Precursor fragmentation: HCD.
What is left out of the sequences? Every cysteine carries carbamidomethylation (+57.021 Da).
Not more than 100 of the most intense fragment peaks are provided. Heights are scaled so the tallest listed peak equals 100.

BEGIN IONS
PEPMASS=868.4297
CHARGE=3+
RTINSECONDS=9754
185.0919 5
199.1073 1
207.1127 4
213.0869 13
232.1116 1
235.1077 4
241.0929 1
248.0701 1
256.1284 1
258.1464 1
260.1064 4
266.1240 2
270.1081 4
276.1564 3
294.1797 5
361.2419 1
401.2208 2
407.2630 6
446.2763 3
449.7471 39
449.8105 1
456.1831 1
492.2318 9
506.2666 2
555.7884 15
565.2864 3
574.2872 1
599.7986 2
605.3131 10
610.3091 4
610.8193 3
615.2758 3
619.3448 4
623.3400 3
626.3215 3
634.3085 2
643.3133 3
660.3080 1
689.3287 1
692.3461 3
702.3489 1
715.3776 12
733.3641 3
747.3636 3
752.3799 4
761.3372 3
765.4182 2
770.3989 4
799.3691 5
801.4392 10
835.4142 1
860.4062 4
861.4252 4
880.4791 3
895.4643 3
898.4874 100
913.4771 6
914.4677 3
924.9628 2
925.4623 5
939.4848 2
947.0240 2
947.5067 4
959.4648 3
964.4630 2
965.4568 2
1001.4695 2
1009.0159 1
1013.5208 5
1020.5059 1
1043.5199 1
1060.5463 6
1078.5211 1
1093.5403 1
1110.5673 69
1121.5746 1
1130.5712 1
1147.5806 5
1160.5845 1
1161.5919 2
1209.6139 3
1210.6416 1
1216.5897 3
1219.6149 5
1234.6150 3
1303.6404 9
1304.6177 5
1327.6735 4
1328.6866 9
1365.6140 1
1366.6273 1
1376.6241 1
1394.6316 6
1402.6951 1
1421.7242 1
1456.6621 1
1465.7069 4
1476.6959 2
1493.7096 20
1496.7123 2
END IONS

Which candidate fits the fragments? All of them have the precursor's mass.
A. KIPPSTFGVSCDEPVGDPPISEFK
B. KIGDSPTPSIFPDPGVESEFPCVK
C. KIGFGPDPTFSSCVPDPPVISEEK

Option C: KIGFGPDPTFSSCVPDPPVISEEK.

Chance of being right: 0.99
Fragment ions:
m/z 276.1564: y2+
m/z 492.2318: y4+
m/z 605.3131: y5+
m/z 801.4392: y7+
m/z 401.2208: y7++
m/z 898.4874: y8+
m/z 449.7471: y8++
m/z 1013.5208: y9+
m/z 1110.5673: y10+
m/z 555.7884: y10++
m/z 446.2763: b4+
m/z 715.3776: b7+
m/z 913.4771: b9+
m/z 1060.5463: b10+
m/z 1147.5806: b11+
m/z 574.2872: b11++
m/z 1234.6150: b12+
m/z 1394.6316: b13+
m/z 1493.7096: b14+
m/z 747.3636: b14++
m/z 258.1464: y2-H2O+
m/z 880.4791: y8-H2O+
m/z 1093.5403: y10-NH3+
m/z 895.4643: b9-H2O+
m/z 1043.5199: b10-NH3+
m/z 565.2864: b11-H2O++
m/z 1216.5897: b12-H2O+
m/z 1376.6241: b13-H2O+
m/z 1476.6959: b14-NH3+
m/z 1465.7069: a14+
m/z 185.0919: int PD-CO
m/z 199.1073: int PT
m/z 207.1127: int FS-CO
m/z 213.0869: int PD
m/z 232.1116: int CV-CO
m/z 235.1077: int FS
m/z 248.0701: int SC
m/z 260.1064: int CV
m/z 270.1081: int GPD
m/z 294.1797: int PPV
m/z 407.2630: int PPVI
m/z 619.3448: int PDPPVI
m/z 623.3400: int PPVISE